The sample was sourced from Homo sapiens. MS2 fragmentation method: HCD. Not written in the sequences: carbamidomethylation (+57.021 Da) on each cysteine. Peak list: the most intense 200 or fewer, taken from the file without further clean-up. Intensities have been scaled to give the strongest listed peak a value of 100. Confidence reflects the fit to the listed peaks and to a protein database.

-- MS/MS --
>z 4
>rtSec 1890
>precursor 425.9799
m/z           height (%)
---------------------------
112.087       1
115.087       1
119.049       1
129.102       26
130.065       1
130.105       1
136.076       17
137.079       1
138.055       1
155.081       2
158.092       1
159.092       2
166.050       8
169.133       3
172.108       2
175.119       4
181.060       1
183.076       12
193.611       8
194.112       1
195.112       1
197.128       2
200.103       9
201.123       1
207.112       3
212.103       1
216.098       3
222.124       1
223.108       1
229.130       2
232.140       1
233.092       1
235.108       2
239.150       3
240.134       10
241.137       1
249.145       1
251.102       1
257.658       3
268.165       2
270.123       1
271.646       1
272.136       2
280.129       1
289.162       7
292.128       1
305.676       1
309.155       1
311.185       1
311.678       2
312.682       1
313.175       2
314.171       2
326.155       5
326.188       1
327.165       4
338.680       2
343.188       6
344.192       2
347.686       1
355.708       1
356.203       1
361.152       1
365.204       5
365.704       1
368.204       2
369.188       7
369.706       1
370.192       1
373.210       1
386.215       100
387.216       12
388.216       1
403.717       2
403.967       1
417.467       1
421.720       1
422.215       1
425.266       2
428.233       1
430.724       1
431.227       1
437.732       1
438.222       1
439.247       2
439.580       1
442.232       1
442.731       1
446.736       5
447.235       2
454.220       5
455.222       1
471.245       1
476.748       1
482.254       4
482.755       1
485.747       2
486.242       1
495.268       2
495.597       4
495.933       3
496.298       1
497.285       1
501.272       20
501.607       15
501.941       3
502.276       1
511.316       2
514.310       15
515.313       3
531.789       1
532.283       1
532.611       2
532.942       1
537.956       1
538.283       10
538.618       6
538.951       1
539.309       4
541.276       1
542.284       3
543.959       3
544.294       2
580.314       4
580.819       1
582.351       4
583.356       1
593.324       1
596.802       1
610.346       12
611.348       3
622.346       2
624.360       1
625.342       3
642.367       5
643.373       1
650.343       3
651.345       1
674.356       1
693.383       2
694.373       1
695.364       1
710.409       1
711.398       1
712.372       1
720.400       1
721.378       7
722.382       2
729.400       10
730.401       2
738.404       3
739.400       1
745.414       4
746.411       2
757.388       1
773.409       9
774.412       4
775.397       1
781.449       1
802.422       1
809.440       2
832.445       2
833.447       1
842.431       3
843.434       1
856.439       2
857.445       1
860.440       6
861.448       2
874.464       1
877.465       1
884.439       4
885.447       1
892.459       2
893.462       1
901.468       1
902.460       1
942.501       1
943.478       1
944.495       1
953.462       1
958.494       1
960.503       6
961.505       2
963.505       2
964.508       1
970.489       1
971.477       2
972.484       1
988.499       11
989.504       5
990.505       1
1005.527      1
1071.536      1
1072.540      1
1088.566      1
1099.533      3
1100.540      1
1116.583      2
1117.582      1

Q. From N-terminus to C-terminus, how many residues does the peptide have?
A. It has 15 residues.

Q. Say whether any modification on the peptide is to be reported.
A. Modifications to report: none.

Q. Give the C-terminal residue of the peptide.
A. Arginine, R.

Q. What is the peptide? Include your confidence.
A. AQWRPVAYSQKPGGR, probability 0.99

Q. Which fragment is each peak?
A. 386.215 is y4 | 501.272 is y13(3+) | 136.076 is immonium Y | 514.310 is y5 | 501.607 is y13(3+) M+1 | 387.216 is y4 M+1 | 183.076 is b2-NH3 | 729.400 is y7 | 200.103 is b2 | 193.611 is y4(2+) | 289.162 is y3 | 369.188 is y4-NH3 | 721.378 is b6-NH3 | 343.188 is WR internal | 365.204 is y7(2+) | 642.367 is y6 | 446.736 is y8(2+) | 175.119 is y1 | 482.254 is y9(2+) | 580.314 is y11(2+) | 539.309 is WRPV internal | 216.098 is SQ internal | 543.959 is y14(3+) | 501.941 is y13(3+) M+2 | 257.658 is y5(2+) | 169.133 is PV-CO internal | 542.284 is b4 | 625.342 is y6-NH3 | 515.313 is y5 M+1 | 738.404 is b6 | 207.112 is AY-CO internal | 730.401 is y7 M+1 | 159.092 is immonium W | 892.459 is y8 | 155.081 is PG internal | 313.175 is y6-NH3(2+) | 172.108 is y5(3+) | 368.204 is y4-H2O | 963.505 is y9 | 544.294 is y14(3+) M+1 | 809.440 is b7 | 268.165 is PVA internal | 344.192 is SQK internal | 197.128 is PV internal | 447.235 is y8(2+) M+1 | 272.136 is y3-NH3 | 722.382 is b6-NH3 M+1 | 439.247 is y12(3+) | 235.108 is AY internal | 365.704 is y7(2+) M+1 | 271.646 is b4(2+) | 580.819 is y11(2+) M+1 | 370.192 is y4-NH3 M+1 | 212.103 is PGG internal | 502.276 is y13(3+) M+3 | 158.092 is y1-NH3 | 712.372 is y7-NH3 | 112.087 is immonium R-NH3 | 964.508 is y9 M+1 | 781.449 is a7 | 710.409 is a6 | 471.245 is QWR internal | 482.755 is y9(2+) M+1 | 251.102 is YS internal | 437.732 is y8-H2O(2+) | 223.108 is YS-CO internal | 439.580 is y12(3+) M+1 | 388.216 is y4 M+2 | 421.720 is p-NH3(4+) | 137.079 is immonium Y M+1 | 438.222 is y8-NH3(2+) | 893.462 is y8 M+1 | 643.373 is y6 M+1 | 431.227 is PVAY internal | 249.145 is y5-NH3(2+) | 194.112 is y4(2+) M+1 | 232.140 is y2 | 531.789 is y10(2+) | 497.285 is y5-NH3 | 233.092 is YS-H2O internal | 369.706 is b6(2+) | 720.400 is b6-H2O

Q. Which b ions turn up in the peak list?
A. b2, b4, b6 and b7.

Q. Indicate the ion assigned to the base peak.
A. You are looking at y4 at m/z 386.215, which corresponds to the last 4 residues (PGGR), charge 1+.

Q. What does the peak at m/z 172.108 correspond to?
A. Assignment for m/z 172.108: y5(3+), i.e. the last 5 residues (KPGGR), charge 3+.

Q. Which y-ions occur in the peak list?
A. y1, y2, y3, y4, y5, y6, y7, y8, y9, y10, y11, y12, y13 and y14.